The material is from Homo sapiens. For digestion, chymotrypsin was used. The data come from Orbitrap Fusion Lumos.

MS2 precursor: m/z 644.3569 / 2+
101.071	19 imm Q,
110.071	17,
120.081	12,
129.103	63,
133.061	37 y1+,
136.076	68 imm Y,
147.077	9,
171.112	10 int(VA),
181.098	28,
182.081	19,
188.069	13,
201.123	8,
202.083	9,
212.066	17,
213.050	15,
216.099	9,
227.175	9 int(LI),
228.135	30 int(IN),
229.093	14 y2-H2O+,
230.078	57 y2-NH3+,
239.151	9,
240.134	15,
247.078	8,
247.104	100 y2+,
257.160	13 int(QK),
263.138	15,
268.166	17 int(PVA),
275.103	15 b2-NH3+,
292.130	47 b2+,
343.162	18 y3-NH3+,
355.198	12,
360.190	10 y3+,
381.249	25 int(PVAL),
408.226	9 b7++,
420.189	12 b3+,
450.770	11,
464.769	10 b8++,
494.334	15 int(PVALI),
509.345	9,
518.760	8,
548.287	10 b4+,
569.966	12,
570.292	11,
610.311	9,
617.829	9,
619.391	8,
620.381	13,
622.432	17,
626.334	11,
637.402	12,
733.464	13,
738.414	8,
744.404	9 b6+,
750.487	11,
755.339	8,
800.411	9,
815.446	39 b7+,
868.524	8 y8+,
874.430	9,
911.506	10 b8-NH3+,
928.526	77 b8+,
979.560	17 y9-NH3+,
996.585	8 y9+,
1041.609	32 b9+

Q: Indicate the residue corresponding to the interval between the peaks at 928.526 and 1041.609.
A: Subtraction gives 113.083, which matches the residue mass of leucine or isoleucine (L/I) (113.084).

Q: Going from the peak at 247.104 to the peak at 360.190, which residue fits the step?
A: The spacing of 113.086 matches leucine or isoleucine (L/I), whose residue mass is 113.084.

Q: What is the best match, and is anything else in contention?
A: YQQKPVALINN [0.99]

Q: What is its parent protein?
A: Kappa-casein (CSN3, P02668, Bos taurus), residues 64 to 74.

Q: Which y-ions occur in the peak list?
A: y1, y2, y3, y8 and y9.